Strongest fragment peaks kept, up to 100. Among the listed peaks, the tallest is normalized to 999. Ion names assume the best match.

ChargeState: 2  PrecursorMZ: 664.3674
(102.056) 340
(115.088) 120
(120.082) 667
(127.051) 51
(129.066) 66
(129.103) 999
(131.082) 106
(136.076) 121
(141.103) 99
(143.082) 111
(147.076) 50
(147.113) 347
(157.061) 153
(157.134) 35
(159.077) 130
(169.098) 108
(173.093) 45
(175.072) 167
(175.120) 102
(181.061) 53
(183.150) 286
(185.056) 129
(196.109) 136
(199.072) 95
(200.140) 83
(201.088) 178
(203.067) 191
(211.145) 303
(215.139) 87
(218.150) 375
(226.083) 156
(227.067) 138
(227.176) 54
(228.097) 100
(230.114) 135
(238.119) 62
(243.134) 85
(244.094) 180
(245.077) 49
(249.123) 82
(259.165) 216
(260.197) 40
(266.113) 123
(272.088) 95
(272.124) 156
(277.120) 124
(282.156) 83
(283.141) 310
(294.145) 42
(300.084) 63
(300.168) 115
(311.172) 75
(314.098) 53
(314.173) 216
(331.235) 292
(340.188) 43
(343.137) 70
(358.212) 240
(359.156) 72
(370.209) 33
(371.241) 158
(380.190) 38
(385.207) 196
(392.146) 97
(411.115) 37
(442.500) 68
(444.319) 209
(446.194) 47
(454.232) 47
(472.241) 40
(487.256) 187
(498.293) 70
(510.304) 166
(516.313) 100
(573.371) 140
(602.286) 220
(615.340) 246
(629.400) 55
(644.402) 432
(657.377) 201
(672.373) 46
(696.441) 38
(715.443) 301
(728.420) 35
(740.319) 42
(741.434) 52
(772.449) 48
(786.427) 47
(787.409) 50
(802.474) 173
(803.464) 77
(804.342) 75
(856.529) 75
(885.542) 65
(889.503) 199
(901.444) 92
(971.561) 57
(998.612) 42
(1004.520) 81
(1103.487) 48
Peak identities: 147.113 [y1]; 260.197 [y2]; 331.235 [y3]; 516.313 [y6]; 629.400 [y7]; 856.529 [y10]; 971.561 [y11]; 244.094 [b2]; 129.103 [y1-H2O]; 226.083 [b2-H2O]; 227.067 [b2-NH3]; 102.056 [a1]
Rank 1: ENIDGGLIGGAALK - 90%
Formula: C57H98N16O20
Theoretical neutral mass: 1326.7143 Da
Error: +4.5 ppm
Explained intensity: 20%
Bonds covered: 8 of 13
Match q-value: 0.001
Observed mass: 1326.720 Da
Likely co-fragmented peptide: NGKPLFEDSDSSAAELLAK [z=3] - 218.150 [y2]; 300.168 [b3]; 444.319 [y4]; 510.304 [b5]; 644.402 [y6]; 657.377 [b6]; 802.474 [y8]; 889.503 [y9]; 901.444 [b8]

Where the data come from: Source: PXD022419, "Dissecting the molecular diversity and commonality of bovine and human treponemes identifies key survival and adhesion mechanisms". Sample conditions: material: cell pellet. Enzymatic digestion was performed using trypsin. Measured on Q Exactive.